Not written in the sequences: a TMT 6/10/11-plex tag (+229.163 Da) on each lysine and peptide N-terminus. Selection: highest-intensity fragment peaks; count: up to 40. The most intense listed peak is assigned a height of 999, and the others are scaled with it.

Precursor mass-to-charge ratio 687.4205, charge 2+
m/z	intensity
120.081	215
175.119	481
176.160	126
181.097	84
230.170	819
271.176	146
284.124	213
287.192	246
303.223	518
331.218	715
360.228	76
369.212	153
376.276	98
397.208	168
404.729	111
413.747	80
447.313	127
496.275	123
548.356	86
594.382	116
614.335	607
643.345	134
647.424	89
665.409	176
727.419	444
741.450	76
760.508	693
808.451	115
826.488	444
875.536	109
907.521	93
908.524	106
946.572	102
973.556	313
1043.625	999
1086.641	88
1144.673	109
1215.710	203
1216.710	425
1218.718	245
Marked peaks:
m/z 175.119: y1 +R
m/z 548.356: y4 +FII
m/z 647.424: y5 +V
m/z 760.508: y6 +I
m/z 875.536: y7 +D
m/z 946.572: y8 +A
m/z 1043.625: y9 +P
m/z 331.218: b1 +T
m/z 614.335: b4 +PAD
m/z 727.419: b5 +I
m/z 826.488: b6 +V
m/z 973.556: b7 +F
m/z 1086.641: b8 +I
m/z 271.176: y2-NH3
m/z 303.223: a1
m/z 284.124: internal-PAD
m/z 360.228: internal-IVF
m/z 397.208: internal-PADI
m/z 496.275: internal-PADIV
m/z 643.345: internal-PADIVF
m/z 120.081: imm. F
m/z 230.170: tag ion
Putative peptide: TPADIVFIIR [99%]
Mods: only the fixed ones
Chemical formula: C62[13C]4H109N14[15N]O16
Monoisotopic mass: 1372.8281 Da
Matched intensity: 74%
Bond coverage: 9 of 9
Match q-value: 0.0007
From protein: DnaJ protein homolog 1 (DnaJ-1, Q24133)
Protein positions: 224-233
Organism: Drosophila melanogaster
Observed mass: 1372.826 Da
Probable second peptide in the scan: HQIEAVPTVIFFAK, charge 3, m/z 686.74; its peaks: y1 376.276, y2 447.313, y3 594.382, y4 741.450, b5 808.451, b6 907.521

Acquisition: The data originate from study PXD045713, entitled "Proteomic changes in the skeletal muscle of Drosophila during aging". The material is from Drosophila melanogaster. Proteins were cut into peptides with trypsin. Run on Orbitrap Fusion, fragmented with HCD.